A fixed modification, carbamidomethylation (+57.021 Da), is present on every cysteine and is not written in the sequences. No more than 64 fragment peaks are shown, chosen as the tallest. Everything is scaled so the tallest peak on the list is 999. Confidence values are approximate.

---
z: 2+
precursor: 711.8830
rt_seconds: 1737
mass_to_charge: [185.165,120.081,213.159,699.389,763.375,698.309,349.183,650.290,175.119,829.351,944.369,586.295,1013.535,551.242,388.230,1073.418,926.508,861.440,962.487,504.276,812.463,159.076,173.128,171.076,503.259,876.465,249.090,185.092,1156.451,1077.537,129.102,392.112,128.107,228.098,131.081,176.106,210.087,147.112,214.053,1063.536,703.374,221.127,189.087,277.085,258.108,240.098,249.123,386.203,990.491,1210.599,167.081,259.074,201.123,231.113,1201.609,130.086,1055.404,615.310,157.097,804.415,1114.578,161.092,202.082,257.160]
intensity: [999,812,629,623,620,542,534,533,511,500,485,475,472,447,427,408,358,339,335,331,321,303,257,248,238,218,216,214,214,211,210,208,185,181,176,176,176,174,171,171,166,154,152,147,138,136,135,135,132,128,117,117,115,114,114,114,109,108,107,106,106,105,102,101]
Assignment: LVFTTGTAQTQQK
Match confidence: almost certain
PTMs: none | Calculated monoisotopic mass: 1421.7514 Da | Explained intensity: 28% | Bond coverage: 8 of 12 | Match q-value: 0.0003 | From protein: Plastid lipid-associated protein/fibrillin conserved domain-containing protein (PTTT1_LOCUS33885, A0A8J9X5W4) | Location: 111-123 | Protein's organism: Phaeodactylum tricornutum | Neutral mass: 1421.751 Da | Residues the ladder does not order: L1-V2, A8-Q9, T10-Q12
Interpreted peaks: F immonium (120.081) | y1-H2O (129.102) | y1-NH3 (130.086) | y1 (147.112) | a2 (185.165) | b2 (213.159) | y2-H2O (257.160) | y3-NH3 (386.203) | y4 (504.276) | y5-NH3 (615.310) | y6 (703.374) | y7 (804.415) | y8 (861.440) | y9 (962.487) | y10 (1063.536) | y11 (1210.599)
Looks chimeric with: VTM[Oxidation]EDMFSDSSR (2+, m/z 710.79): y1 (175.119) | b2 (201.123) | y3 (349.183) | y5 (551.242) | y6 (698.309) | y7 (829.351) | y8 (944.369) | y9 (1073.418)

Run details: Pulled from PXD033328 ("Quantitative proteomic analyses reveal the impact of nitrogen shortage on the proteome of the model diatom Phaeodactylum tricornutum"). The sample is from Phaeodactylum tricornutum. Conditions of this sample: strain: Pt1 CCMP2561; material: cells; time: 7 days. Proteins were cut into peptides with trypsin. Fragmentation: HCD; instrument: Q Exactive HF.